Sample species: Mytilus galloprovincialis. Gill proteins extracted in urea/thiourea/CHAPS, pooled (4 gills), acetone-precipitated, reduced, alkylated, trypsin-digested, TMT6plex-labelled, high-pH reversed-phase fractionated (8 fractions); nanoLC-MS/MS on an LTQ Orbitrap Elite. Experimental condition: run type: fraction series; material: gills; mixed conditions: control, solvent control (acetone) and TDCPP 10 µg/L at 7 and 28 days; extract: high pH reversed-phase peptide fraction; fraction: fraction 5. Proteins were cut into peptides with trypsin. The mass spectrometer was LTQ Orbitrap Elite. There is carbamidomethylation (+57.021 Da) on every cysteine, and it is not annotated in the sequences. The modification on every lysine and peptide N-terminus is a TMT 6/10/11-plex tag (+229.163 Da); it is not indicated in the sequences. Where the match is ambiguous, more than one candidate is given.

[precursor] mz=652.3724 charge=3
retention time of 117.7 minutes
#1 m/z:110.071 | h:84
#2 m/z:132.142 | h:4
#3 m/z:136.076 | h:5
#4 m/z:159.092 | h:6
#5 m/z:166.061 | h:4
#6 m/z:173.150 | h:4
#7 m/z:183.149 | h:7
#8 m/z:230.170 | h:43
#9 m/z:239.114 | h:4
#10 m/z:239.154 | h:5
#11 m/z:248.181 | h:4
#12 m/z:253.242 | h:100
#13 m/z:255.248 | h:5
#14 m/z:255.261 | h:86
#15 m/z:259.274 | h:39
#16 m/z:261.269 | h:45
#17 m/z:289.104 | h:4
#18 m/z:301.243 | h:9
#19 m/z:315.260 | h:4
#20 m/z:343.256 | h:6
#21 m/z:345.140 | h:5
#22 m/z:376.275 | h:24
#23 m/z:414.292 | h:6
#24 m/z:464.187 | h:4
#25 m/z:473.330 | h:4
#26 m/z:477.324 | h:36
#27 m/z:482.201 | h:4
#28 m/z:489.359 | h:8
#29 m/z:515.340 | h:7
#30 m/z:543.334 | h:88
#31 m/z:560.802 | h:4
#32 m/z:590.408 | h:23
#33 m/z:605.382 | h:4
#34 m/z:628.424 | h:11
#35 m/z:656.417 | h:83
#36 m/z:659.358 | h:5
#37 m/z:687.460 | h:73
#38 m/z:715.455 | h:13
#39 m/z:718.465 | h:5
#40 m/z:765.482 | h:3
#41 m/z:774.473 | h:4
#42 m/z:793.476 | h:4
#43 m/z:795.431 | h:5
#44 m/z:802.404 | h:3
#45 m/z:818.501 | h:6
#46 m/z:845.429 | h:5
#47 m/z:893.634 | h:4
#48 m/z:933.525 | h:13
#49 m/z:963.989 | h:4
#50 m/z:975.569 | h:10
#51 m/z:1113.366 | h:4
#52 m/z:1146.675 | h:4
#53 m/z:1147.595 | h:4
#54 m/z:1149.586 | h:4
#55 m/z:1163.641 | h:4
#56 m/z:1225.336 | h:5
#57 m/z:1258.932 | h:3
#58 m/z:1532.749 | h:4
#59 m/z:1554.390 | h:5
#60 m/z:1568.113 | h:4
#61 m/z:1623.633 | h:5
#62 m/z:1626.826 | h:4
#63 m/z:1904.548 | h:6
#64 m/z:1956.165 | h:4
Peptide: IAEIHTQDMPLTK (0.99)
Modified residues: only the fixed ones
Elemental formula: C81[13C]8H149N19[15N]2O25S
Cleavages seen: 11 of 12
Protein: Choline/ethanolamine kinase (MGAL_10B042037, A0A8B6DRE9)
Organism: Mytilus galloprovincialis
Neutral mass: 1954.095 Da
Stretches of unproven order: T6-Q7
Peak labels: H immonium (110.071) | intact tag (230.170) | int. HT (239.114) | a1 (315.260) | b1 (343.256) | int. TQD (345.140) | y1 (376.275) | b2 (414.292) | y2 (477.324) | int. HTQD (482.201) | a3 (515.340) | b3 (543.334) | y3 (590.408) | a4 (628.424) | b4 (656.417) | y4 (687.460) | a5 (765.482) | b5 (793.476) | y5 (818.501) | y6 (933.525)